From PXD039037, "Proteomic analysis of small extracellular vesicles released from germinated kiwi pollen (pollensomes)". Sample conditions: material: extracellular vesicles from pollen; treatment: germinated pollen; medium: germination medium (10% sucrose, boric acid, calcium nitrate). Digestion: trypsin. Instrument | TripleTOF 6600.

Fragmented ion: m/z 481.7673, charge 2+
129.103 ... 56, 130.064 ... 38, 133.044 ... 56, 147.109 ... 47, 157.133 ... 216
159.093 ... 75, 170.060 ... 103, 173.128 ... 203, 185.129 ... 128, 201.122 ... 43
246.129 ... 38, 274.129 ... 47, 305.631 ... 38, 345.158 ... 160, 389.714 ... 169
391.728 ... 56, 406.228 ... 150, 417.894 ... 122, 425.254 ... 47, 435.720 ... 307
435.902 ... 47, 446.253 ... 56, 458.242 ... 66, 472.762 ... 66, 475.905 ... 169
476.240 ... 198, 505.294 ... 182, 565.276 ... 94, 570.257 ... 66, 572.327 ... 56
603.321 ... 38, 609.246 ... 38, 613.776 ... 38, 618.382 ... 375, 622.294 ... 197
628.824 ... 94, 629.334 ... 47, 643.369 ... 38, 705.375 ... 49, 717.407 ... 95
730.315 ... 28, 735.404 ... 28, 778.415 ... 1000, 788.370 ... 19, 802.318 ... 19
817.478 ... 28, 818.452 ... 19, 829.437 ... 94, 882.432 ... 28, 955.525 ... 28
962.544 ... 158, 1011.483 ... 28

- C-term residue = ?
  Lysine, K.

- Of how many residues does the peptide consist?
  The peptide has 9 residues.

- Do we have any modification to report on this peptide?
  Yes, it carries carbamidomethylation on C3.

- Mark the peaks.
  y4 406.228
y5 +V 505.294
y6 +L 618.382
y7 +C(+57.02) 778.415
y7^2 389.714
y8^2 +L 446.253
b2 +AL 185.129
b3 +C(+57.02) 345.158
b4 +L 458.242
y1-18 129.103
a2 157.133
precursor-18^2 472.762
int. VT-28 173.128
int. VT 201.122
imm. C(cam) 133.044

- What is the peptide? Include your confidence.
  1) ALC(+57.02)LVTTGK, 90%